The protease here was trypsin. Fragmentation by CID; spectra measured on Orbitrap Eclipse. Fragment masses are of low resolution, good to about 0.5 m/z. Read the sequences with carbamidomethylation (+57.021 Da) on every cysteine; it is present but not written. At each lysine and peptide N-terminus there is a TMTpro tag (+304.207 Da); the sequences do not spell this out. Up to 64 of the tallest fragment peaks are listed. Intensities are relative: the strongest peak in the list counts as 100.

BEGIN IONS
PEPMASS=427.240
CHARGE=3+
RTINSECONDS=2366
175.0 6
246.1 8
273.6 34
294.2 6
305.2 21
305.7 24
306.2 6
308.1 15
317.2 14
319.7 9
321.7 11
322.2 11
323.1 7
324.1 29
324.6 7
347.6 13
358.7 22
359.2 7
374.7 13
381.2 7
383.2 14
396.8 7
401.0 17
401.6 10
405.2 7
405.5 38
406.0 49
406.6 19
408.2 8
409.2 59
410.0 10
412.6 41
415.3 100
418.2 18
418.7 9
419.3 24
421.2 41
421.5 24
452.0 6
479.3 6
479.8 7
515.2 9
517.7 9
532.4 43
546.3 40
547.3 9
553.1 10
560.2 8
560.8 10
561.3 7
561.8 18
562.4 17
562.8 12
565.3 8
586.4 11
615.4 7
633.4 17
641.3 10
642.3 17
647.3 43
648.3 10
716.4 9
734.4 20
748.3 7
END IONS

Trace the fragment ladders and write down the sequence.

The precursor ion (m/z 427.240, charge 3+) has a neutral mass of 1278.698 Da.

y series read C-terminus first; origin at water plus a proton (19.018):
y1 175.0: +156.0 = R
y2 246.1: +71.1 = A
y3 409.2: +163.1 = Y
y4 546.3: +137.1 = H
y5 647.3: +101.0 = T
y6 748.3: +101.0 = T
Delta (MH+ - last y): 531.4 = a gap that may be A + R, or L/I + N, or Q + V, after taking off the terminal +304.21 (this step gives no order)

In the b series, reading runs from the N-terminus and begins at a proton (1.007):
b1 419.3: +418.3 = N with the terminal +304.21
b2 532.4: +113.1 = L/I
b3 633.4: +101.0 = T
b4 734.4: +101.0 = T

The peptide comes out as NITTHYAR, calculated mass 1278.701 Da. The steps do not tell L from I, so the letters chosen there are not shown by the ladders.

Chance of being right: 99%
What each peak is: y1 175.0, y2 246.1, y4²⁺ 273.6, y5²⁺ 324.1, y6²⁺ 374.7, y3 409.2, y3 iso1 410.0, b1 419.3, precursor-H2O³⁺ 421.2, b6²⁺ 517.7, b2 532.4, y4 546.3, y4 iso1 547.3, b3-H2O 615.4, b3 633.4, y5 647.3, y5 iso1 648.3, b4 734.4, y6 748.3